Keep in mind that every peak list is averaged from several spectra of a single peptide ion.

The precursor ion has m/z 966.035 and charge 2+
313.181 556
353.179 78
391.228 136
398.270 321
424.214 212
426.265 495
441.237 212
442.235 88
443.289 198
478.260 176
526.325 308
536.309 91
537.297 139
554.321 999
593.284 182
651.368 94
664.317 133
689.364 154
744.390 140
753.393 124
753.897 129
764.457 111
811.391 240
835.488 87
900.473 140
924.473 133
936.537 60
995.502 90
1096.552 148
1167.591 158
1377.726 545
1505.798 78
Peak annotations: {"391.228": "y3", "478.260": "y4", "593.284": "y5", "664.317": "y6", "811.391": "y7", "924.473": "y8", "995.502": "y9", "1096.552": "y10", "1167.591": "y11", "1377.726": "y13", "689.364": "y13 2+", "1505.798": "y14", "753.393": "y14 2+", "313.181": "b4", "426.265": "b5", "554.321": "b6", "651.368": "b7", "764.457": "b8", "835.488": "b9", "936.537": "b10", "744.390": "y14-H2O 2+", "536.309": "b6-H2O", "537.297": "b6-NH3", "398.270": "a5", "526.325": "a6", "753.897": "y14 2+ M+1"}
Possible peptides: {"AGLALQPIATAIFAN(deam)SPFK": 0.99}
Modified residues: deamidation on N15
Cleavages seen: 13 of 18
Residues whose order the peaks leave open: A1-A4, P17-K19

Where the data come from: Species sampled: Zea mays. Peptide fragmentation: CID.